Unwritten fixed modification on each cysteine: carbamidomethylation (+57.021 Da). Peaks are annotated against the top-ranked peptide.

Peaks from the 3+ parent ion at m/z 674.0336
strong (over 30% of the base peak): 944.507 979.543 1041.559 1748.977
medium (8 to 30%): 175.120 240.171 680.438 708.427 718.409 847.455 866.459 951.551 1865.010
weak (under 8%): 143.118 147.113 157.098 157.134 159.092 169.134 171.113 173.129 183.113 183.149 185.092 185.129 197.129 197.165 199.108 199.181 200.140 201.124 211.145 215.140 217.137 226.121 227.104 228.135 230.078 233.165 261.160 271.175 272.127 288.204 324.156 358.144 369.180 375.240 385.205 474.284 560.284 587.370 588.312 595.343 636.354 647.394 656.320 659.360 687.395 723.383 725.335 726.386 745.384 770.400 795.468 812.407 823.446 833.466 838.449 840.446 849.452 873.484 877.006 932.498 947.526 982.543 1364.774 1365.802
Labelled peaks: 157.10 = b2 | 159.09 = immonium W | 175.12 = y1 | 183.15 = int(PL-CO) | 199.11 = int(PE-CO) | 211.15 = int(PL) | 227.10 = int(PE) | 271.18 = y2-NH3 | 272.13 = b3 | 288.20 = y2 | 324.16 = int(PPE) | 358.14 = int(PEM) | 369.18 = b4 | 385.21 = int(PMR) | 474.28 = y3 | 587.37 = y4 | 595.34 = int(PMRPL) | 656.32 = b6 | 708.43 = int(PMRPLL) | 718.41 = y5 | 847.46 = y6 | 866.46 = b8 | 932.50 = y15²⁺ | 944.51 = y7 | 951.55 = a9 | 979.54 = b9 | 1041.56 = y8 | 1364.77 = y11 | 1748.98 = y14
Proposed sequence: GVDPMRPLLPPEMLWLR [0.99]
Modifications: none; Formula: C93H150N24O22S2; Mass error: -0.4 ppm; Backbone bonds with an ion: 13 of 16; Taxon: Enterobacter cloacae; Residues the ladder does not order: G1-V2, M5-R6, P7-L8

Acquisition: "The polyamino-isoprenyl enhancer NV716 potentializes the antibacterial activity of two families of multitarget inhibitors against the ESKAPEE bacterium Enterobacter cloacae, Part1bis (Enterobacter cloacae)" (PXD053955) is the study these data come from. The biological material was derived from Enterobacter cloacae. The sample: strain: ATCC 23355; material: cell lysate; extract: streptavidin enrichment of click-labelled proteins. The digest was prepared with trypsin. What were the spectra measured on? Q Exactive Plus. Fragment peaks have been charge-reduced to 1+ wherever their charge could be determined.